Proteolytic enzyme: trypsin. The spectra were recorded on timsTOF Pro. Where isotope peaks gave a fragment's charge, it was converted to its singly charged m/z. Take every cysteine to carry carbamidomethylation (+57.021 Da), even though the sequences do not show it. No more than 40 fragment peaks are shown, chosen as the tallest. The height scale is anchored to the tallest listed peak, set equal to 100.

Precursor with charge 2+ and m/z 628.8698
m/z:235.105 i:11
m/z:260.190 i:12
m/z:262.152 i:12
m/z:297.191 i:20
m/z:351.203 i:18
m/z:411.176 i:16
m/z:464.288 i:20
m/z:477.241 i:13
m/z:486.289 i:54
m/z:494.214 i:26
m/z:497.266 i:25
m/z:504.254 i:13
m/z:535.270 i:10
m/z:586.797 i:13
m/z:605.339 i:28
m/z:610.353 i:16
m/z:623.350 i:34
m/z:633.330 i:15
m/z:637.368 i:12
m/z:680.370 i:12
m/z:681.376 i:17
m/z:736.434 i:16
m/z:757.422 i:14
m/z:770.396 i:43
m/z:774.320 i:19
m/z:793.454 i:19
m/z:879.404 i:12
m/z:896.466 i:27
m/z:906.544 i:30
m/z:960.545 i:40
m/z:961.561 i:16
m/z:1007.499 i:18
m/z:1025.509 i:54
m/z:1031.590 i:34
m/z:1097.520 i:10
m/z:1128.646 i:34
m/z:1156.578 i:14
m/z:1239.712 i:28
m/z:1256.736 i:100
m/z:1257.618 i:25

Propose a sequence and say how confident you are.
KPAPSQALLFGK, confident, 99%

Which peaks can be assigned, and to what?
297.19 b3
351.20 y3
464.29 y4
610.35 int PSQALL
680.37 b7
793.45 b8
906.54 b9
960.55 y9
1031.59 y10
1128.65 y11
1256.74 parent

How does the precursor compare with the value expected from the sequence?
m/z calculated: 628.8717. Resulting error: -3.0 ppm.

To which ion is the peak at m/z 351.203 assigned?
mz=351.203; ion=y3; description=the last 3 residues (FGK), charge 1+

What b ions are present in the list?
b3, b7, b8 and b9.